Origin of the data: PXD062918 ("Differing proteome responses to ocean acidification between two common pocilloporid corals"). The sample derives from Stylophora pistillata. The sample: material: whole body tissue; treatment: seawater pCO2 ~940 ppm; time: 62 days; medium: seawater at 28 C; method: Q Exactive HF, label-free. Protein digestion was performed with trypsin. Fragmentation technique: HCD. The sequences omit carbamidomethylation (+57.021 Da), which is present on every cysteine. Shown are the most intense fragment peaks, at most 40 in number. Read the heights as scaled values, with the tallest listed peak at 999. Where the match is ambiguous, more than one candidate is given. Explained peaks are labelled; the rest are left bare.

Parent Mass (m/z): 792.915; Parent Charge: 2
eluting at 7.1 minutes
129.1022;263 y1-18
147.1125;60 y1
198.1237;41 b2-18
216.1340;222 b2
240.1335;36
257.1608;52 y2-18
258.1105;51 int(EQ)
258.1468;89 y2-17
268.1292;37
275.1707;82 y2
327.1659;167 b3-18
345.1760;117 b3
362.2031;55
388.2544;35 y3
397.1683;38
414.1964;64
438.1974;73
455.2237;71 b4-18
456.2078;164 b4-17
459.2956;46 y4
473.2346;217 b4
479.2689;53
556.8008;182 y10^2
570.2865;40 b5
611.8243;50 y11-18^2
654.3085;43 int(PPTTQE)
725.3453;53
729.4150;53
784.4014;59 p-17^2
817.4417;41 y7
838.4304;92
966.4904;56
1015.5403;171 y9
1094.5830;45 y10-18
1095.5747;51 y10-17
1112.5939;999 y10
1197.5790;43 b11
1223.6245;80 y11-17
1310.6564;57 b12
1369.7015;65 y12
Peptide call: SKEQPPTTQEAIQK
Reliability: 99%
Modifications: none; Calculated monoisotopic mass: 1583.8155 Da; From protein: Charged multivesicular body protein 4b (chmp4b, A0A2B4S9H0); Taxon: Stylophora pistillata; Order taken from the database: S1-K2, P6-T7, T8-E10